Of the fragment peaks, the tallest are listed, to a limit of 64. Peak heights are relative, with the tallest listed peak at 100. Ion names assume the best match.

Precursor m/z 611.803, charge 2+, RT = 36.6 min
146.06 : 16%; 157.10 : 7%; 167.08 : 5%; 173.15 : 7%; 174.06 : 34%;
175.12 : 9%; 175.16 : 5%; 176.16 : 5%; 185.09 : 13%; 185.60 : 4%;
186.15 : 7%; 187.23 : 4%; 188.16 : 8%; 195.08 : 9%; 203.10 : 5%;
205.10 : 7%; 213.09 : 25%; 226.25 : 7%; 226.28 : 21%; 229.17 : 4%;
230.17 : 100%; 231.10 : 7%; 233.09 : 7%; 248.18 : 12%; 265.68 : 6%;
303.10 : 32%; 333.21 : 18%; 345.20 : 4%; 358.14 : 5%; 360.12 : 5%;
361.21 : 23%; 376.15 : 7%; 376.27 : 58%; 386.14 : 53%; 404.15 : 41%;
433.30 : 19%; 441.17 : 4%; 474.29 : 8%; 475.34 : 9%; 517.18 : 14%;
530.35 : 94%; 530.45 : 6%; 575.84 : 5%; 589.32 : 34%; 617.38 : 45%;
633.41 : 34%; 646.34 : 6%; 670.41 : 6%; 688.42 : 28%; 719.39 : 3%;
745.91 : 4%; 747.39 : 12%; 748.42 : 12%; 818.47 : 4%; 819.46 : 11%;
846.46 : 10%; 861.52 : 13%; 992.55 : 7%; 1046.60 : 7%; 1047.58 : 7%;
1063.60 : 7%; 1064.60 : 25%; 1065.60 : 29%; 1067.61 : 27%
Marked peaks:
m/z 146.06: a1+
m/z 157.10: SP-CO internal
m/z 167.08: SP-H2O internal
m/z 174.06: b1+
m/z 185.09: SP internal
m/z 203.10: ET-CO internal
m/z 205.10: TM-CO internal
m/z 213.09: ET-H2O internal
m/z 230.17: whole tag
m/z 231.10: ET internal
m/z 233.09: TM internal
m/z 303.10: b2+
m/z 376.15: a3+
m/z 376.27: y1+
m/z 386.14: b3-H2O+
m/z 404.15: b3+
m/z 433.30: y2+
m/z 517.18: b4-H2O+
m/z 530.35: y3+
m/z 617.38: y4+
m/z 670.41: y5-H2O+
m/z 688.42: y5+
m/z 819.46: y6+
Proposed peptides: {"[Acetyl]-METMASPGK[TMT6plex]": "99%"}
Modified residues: acetylation on the N-terminus and a TMT 6/10/11-plex tag on K9
Elemental formula: C48[13C]4H88N11[15N]O17S2
Theoretical neutral mass: 1221.5936 Da
Intensity explained: 59%
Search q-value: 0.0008
Source protein: Importin subunit alpha-7 (KPNA6, O60684)
Protein's organism: Homo sapiens
Stretches of unproven order: none

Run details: Organism of origin: Homo sapiens. Sample conditions: strain: SaOS-2; material: osteosarcoma cells; tmt mix: MST4 overexpression and empty vector control, three replicates each. Protease used: trypsin. These are HCD spectra acquired on Orbitrap Fusion.